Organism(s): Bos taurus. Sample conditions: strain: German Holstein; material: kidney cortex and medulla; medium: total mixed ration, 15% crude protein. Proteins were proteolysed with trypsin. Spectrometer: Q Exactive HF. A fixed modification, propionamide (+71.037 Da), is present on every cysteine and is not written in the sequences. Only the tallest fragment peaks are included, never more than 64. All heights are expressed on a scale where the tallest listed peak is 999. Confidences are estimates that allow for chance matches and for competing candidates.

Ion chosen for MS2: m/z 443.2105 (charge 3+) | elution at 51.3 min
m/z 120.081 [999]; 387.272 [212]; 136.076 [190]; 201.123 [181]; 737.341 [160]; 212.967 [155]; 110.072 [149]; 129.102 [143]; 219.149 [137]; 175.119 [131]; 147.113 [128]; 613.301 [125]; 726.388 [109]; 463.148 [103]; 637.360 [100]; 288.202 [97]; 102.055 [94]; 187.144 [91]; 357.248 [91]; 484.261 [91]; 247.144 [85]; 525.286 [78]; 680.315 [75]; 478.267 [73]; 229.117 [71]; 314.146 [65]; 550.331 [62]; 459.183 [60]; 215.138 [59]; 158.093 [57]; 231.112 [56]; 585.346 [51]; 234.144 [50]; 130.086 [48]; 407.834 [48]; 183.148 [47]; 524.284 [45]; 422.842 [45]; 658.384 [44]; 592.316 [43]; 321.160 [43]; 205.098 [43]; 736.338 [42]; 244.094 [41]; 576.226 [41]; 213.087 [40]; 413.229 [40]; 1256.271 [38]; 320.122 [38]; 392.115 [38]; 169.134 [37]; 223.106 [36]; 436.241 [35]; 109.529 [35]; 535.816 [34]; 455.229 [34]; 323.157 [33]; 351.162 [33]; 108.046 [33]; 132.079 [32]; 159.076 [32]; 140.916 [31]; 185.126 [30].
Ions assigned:
- 102.055: immonium E
- 136.076: immonium Y
- 158.093: y1-NH3
- 175.119: y1
- 213.087: b2-CH4SO
- 288.202: y2
- 387.272: y3
- 392.115: b3
- 463.148: b4
- 550.331: y4
- 576.226: b5
- 637.360: y5
Peptide: M(ox)EDALDSYVIR
Assignment confidence: 99%
Modifications: oxidation on M1
Calculated mass: 1326.6126 Da
Explained intensity: 21%
Backbone bonds with an ion: 8 of 10
From protein: Propionyl-CoA carboxylase alpha chain, mitochondrial (PCCA, A0A3Q1LYL5)
Protein's organism: Bos taurus
Precursor neutral mass: 1326.610 Da
Order taken from the database: M1-D3